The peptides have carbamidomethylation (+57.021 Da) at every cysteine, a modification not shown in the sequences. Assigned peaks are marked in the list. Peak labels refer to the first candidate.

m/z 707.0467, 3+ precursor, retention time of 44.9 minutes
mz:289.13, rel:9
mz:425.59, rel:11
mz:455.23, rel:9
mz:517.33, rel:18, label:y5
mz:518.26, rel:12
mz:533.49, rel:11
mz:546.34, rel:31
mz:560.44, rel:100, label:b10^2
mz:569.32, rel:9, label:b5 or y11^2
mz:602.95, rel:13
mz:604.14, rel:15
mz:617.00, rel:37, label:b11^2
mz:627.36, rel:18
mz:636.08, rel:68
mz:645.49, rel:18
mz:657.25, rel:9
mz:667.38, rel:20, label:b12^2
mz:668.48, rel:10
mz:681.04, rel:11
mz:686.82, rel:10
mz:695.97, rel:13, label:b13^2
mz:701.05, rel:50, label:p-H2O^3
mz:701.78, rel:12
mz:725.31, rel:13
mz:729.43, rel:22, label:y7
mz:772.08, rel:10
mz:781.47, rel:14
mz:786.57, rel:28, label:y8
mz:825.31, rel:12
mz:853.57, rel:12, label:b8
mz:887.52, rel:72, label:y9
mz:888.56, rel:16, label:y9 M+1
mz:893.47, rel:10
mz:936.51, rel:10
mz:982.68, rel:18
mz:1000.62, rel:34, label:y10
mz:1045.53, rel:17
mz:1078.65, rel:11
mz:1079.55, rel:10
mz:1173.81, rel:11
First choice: RLAEVVGQEHLTGPDGALTR (confident)
PTMs: none
Monoisotopic mass: 2118.1182 Da
Mass error: +0.0 ppm
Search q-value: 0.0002
Measured neutral mass: 2118.118 Da
Order not fixed by the main ion series: R1-Q8, E9-H10, P14-D15, G16-R20

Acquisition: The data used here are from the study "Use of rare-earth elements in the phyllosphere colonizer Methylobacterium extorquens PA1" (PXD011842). organism=Methylorubrum extorquens PA1. Experimental condition: strain: PA1; material: bacterial cells. Proteolytic enzyme: trypsin. Fragmentation was carried out by HCD, with Orbitrap Fusion as the instrument. Low-resolution MS/MS; allow 0.5 m/z on fragment masses.